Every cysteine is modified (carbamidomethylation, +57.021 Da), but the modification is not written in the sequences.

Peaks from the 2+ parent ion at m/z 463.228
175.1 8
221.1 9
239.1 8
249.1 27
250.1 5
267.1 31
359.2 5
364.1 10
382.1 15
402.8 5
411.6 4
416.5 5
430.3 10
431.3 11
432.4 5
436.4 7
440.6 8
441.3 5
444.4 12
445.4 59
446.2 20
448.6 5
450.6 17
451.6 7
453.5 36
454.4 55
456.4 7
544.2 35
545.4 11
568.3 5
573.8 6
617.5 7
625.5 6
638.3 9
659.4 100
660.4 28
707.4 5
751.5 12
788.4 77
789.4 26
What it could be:
- HEDNAAIR | 99%
Modifications: none; Share of listed intensity explained: 64%; Backbone bonds with an ion: 7 of 7; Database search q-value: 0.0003; Protein match: Large ribosomal subunit protein uL30 (rpmD, P19947); Protein's organism: Bacillus subtilis; Peptide ends: one end was not made by the enzyme; Residues the ladder does not order: none
Annotation:
y6+: 659.4
y7+: 788.4
parent-H2O++: 454.4
y5+: 544.2
b2+: 267.1
y6+ iso1: 660.4
b2-H2O+: 249.1
y7+ iso1: 789.4
b3+: 382.1
b7+: 751.5
y5+ iso1: 545.4
b3-H2O+: 364.1
y4+: 430.3
b6+: 638.3
a2+: 239.1
y1+: 175.1
y3+: 359.2

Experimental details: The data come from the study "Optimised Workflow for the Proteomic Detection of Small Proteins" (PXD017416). Organism(s): Bacillus subtilis subsp. subtilis str. 168. Sample details: strain: 168 trp+; material: cells (intracellular proteins); extract: Arg-C digest; method: LTQ Orbitrap Elite, CID. The data were collected using CID fragmentation. Fragments were measured at unit resolution, so match them within 0.5 m/z.